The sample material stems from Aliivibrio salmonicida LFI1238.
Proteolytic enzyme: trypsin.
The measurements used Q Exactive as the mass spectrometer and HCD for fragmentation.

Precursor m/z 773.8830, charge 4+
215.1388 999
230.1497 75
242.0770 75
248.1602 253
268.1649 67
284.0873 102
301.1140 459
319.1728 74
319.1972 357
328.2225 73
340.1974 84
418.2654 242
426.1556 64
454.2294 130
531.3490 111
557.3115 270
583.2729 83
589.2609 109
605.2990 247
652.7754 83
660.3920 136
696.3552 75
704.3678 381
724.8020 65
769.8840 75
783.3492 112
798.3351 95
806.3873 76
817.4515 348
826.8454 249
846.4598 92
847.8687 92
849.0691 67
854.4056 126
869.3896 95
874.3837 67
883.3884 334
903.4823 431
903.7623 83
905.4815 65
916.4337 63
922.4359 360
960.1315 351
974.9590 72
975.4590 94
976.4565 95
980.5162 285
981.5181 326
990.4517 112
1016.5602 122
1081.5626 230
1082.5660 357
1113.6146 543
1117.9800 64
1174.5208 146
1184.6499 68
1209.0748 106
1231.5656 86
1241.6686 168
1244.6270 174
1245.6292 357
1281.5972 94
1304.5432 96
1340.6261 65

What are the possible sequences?
TIIGFGSPNKEGTHDC(+57.02)HGAPLGADEIVATK - very high

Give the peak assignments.
| m/z | ion |
|---|---|
| 215.1388 | b2 |
| 230.1497 | y2-H2O |
| 248.1602 | y2 |
| 268.1649 | internal PLG |
| 319.1972 | y3 |
| 328.2225 | b3 |
| 340.1974 | internal PNK |
| 418.2654 | y4 |
| 426.1556 | internal C(+57.02)HGA |
| 454.2294 | internal PLGAD |
| 531.3490 | y5 |
| 557.3115 | y11^2+ |
| 583.2729 | internal PLGADE |
| 660.3920 | y6 |
| 769.8840 | y15^2+ |
| 806.3873 | y23^3+ |
| 846.4598 | y8 |
| 854.4056 | y25^3+ |
| 903.4823 | y9 |
| 922.4359 | y27^3+ |
| 960.1315 | y28^3+ |
| 974.9590 | y19^2+ |
| 975.4590 | y19^2+ isotope |
| 990.4517 | b19^2+ |
| 1016.5602 | y10 |
| 1113.6146 | y11 |
| 1184.6499 | y12 |
| 1209.0748 | y23^2+ |
| 1241.6686 | y13 |
| 1281.5972 | b25^2+ |